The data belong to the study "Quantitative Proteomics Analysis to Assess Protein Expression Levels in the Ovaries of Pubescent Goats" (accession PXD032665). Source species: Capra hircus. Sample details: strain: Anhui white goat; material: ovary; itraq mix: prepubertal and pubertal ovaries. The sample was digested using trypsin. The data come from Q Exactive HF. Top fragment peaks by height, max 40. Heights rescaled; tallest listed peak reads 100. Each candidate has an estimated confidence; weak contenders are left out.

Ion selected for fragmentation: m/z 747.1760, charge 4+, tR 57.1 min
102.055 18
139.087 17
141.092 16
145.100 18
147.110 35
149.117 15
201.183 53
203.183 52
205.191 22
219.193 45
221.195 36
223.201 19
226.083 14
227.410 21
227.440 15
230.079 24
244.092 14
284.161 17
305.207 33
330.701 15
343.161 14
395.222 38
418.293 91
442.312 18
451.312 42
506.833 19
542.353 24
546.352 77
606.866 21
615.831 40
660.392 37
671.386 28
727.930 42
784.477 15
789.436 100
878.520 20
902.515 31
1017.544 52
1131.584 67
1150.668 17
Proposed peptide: (+304.21)-LQNELDNVSTLLEEAEK(+304.21)K(+304.21)
Estimated probability: 99%
Modifications: an iTRAQ 8-plex tag on the N-terminus, an iTRAQ 8-plex tag on K17 and an iTRAQ 8-plex tag on K18; Molecular formula: C109[13C]21H221N32[15N]3O43; Bonds covered: 16 of 17; Measured neutral mass: 2984.675 Da; Order not fixed by the main ion series: S9-T10
Peak annotations:
789.436: b4
418.293: b1
546.352: b2
1131.584: b7
1017.544: b6
451.312: y1
727.930: y7^2
660.392: b3
902.515: b5
671.386: y6^2
542.353: y4^2
606.866: y5^2
878.520: y10^2
506.833: y3^2
102.055: E immonium
442.312: y2^2
784.477: y8^2
244.092: int NE
343.161: int LDN